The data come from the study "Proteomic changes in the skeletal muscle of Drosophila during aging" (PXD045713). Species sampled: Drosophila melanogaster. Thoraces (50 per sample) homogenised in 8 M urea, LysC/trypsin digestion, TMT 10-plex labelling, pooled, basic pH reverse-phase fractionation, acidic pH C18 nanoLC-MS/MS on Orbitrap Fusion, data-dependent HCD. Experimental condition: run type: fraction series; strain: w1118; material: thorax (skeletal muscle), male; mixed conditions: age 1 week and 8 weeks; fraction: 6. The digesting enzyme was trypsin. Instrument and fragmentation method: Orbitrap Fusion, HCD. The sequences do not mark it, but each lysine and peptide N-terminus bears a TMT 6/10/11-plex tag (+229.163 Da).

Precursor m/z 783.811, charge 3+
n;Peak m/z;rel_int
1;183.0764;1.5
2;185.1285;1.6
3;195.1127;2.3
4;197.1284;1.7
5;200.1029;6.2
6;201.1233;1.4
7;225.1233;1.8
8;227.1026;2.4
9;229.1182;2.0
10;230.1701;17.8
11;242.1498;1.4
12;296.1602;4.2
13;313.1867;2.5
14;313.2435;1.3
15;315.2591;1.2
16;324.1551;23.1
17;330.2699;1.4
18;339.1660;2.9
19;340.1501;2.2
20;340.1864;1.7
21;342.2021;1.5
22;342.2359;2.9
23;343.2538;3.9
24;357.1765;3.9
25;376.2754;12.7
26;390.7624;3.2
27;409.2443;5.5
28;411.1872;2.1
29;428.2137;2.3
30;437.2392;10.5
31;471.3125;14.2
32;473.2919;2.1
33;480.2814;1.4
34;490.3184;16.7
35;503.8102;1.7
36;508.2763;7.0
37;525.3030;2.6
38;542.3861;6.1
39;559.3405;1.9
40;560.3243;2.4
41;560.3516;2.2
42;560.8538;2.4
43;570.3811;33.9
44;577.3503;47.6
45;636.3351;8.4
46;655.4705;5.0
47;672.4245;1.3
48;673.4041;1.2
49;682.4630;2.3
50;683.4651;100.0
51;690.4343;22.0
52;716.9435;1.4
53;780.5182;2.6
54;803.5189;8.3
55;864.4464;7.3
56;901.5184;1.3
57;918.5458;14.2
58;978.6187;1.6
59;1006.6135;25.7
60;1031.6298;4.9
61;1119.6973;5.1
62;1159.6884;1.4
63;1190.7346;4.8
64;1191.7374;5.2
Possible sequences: {"LQVLPPEIAQLDLLSNK": "confident"}
Modifications: only the fixed ones; Monoisotopic mass: 2348.4085 Da; Matched intensity: 90%; Bonds covered: 15 of 16; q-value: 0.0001; Species: Drosophila melanogaster; Neutral mass: 2348.411 Da; Stretches of unproven order: P6-E7
Annotated peaks: 185.1285 IA internal | 195.1127 PP internal | 200.1029 AQ internal | 201.1233 LS internal | 227.1026 PE internal | 229.1182 LD internal | 230.1701 whole tag | 242.1498 QL internal | 313.1867 IAQ internal | 315.2591 a1 | 324.1551 PPE internal | 340.1864 PEI internal | 342.2021 LDL internal | 343.2538 b1 | 357.1765 QLD internal | 376.2754 y1 | 428.2137 AQLD internal | 437.2392 LPPE internal | 471.3125 b2 | 473.2919 y2-NH3 | 490.3184 y2 | 508.2763 PPEIA internal | 542.3861 a3 | 559.3405 y3-H2O | 560.3243 y3-NH3 | 570.3811 b3 | 577.3503 y3 | 636.3351 PPEIAQ internal | 655.4705 a4 | 672.4245 y4-H2O | 673.4041 y4-NH3 | 683.4651 b4 | 690.4343 y4 | 780.5182 b5 | 803.5189 y5 | 901.5184 y6-NH3 | 918.5458 y6 | 978.6187 a7 | 1006.6135 b7 | 1031.6298 y7 | 1119.6973 b8 | 1159.6884 y8 | 1190.7346 b9 | 1191.7374 b9 13C